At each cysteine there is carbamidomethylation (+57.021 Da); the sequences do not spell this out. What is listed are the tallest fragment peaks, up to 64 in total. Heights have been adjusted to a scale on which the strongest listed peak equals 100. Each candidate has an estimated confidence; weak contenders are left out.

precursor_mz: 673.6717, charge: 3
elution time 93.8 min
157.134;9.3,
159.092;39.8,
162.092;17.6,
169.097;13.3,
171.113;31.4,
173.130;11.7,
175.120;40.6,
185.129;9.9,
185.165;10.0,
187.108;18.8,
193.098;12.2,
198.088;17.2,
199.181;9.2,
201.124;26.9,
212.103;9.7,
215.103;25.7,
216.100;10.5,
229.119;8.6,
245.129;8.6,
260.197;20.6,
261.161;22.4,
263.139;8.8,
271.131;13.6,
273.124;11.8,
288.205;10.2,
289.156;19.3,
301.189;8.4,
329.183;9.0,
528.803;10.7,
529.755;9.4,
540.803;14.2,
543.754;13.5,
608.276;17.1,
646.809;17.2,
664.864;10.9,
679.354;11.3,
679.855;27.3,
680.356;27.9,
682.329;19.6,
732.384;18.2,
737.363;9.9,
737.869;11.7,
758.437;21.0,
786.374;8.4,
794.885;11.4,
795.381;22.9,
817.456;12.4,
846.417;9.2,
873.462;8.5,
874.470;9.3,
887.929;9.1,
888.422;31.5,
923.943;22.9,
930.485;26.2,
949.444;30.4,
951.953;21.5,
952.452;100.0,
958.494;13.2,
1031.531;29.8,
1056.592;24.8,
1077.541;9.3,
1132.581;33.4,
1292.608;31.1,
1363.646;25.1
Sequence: VDIGSALACTTGDSHFVLR (prob. 0.99)
Chemical formula: C86H139N25O29S | Calculated mass: 2017.9891 Da | Backbone bonds with an ion: 11 of 18 | Residues the ladder does not order: V1-D2, G4-L7, S14-V17
Ion assignments:
y1: 175.120
y10: 1132.581
y11: 1292.608
y9: 1031.531
y8: 930.485
b2: 215.103
y12: 1363.646
y18-NH3(2+): 951.953
y6: 758.437
y12(2+): 682.329
a2: 187.108
GSA-H2O internal: 198.088
y11(2+): 646.809
GSA internal: 216.100
y2: 288.205
y7 M+1: 874.470
y16(2+): 846.417
IGSA internal: 329.183
y7: 873.462

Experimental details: Source species: Bombyx mori. Experimental condition: material: whole animal; time: pupa, day 3 post-pupation; stage: pupa. Proteolysis: trypsin. Instrument: Orbitrap Exploris 480; fragmentation: HCD.